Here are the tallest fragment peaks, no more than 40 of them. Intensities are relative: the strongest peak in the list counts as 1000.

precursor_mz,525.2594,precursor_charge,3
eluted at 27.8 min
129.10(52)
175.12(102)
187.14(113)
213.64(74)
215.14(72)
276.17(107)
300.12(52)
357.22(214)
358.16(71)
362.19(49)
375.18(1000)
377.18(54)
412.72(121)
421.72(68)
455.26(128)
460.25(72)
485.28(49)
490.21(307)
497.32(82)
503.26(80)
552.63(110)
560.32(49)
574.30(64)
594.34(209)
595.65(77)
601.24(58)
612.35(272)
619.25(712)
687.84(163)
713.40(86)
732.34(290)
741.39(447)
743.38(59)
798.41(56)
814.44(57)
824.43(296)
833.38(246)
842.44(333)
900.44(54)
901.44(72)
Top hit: RVTPASETLEDPCR (99%)
Modified residues: none | Error: -0.1 ppm | Organism: Homo sapiens | Residues the ladder does not order: R1-T3, P4-S6, P12-C13
Fragment matches: 175.12 is y1 +R, 375.18 is y3 +PC, 490.21 is y4 +D, 619.25 is y5 +E, 732.34 is y6 +L, 833.38 is y7 +T, 357.22 is b3 +RVT, 612.35 is b6 +PAS, 741.39 is b7 +E, 842.44 is b8 +T, 421.72 is b8^2, 358.16 is y3-NH3, 601.24 is y5-H2O, 594.34 is b6-H2O, 362.19 is b7-H2O^2, 824.43 is b8-H2O, 412.72 is b8-H2O^2, 713.40 is a7, 814.44 is a8, 187.14 is int TL-CO, 215.14 is int TL

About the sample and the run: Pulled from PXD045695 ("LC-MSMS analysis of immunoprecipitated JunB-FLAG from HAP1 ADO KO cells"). The specimen is from Homo sapiens. The sample: strain: HAP1; material: cells; genotype: ADO knockout, transfected with JUNB-FLAG plasmid; health: chronic myelogenous leukemia derived cell line; treatment: non-targeting control siRNA; dose: 25 nM siRNA; medium: IMDM; extract: JUNB-FLAG immunoprecipitation (Flag-Trap), Arg-C digest. Precursors were fragmented using HCD; instrument: Orbitrap Eclipse.